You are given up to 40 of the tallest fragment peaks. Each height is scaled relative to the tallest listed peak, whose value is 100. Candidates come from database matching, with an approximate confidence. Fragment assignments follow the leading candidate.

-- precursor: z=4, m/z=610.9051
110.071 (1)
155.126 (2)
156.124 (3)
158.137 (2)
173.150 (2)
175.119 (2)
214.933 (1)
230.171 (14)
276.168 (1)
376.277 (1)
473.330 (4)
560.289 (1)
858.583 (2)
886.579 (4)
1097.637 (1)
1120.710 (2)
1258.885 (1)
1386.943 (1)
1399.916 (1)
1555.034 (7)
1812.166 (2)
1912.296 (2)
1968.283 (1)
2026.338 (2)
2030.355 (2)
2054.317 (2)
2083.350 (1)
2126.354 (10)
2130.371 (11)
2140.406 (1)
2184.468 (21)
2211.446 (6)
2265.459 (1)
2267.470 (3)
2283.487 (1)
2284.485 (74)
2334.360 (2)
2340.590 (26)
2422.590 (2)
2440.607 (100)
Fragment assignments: 376.28 y1, 473.33 y2, 1258.89 y5, 1386.94 y7, 1555.03 y9, 1912.30 y10, 2140.41 y11, 886.58 b3, 1968.28 b10, 858.58 a3, 2440.61 p, 230.17 intact tag
Call: [+229.1629]-AK[+100.0160]K[+229.1629]PAGAAK[+229.1629]K[+229.1629]PK[+229.1629]
Estimated confidence: tentative
Lower-ranked matches: none

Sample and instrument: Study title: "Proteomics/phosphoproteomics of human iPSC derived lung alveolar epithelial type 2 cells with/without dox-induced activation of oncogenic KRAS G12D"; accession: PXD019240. The sample analysed here came from Homo sapiens. Sample conditions: strain: iPSC line with NKX2-1 GFP and SFTPC tdTomato reporters; material: iPSC-derived alveolar epithelial type 2 cells; genotype: doxycycline-inducible KRAS G12D in AAVS1; extract: whole proteome; tmt mix: doxycycline vs vehicle. The protein sample was treated with trypsin for digestion. The spectra were recorded on Q Exactive HF-X. Fragments with a clear isotope pattern were recalculated as singly charged ions.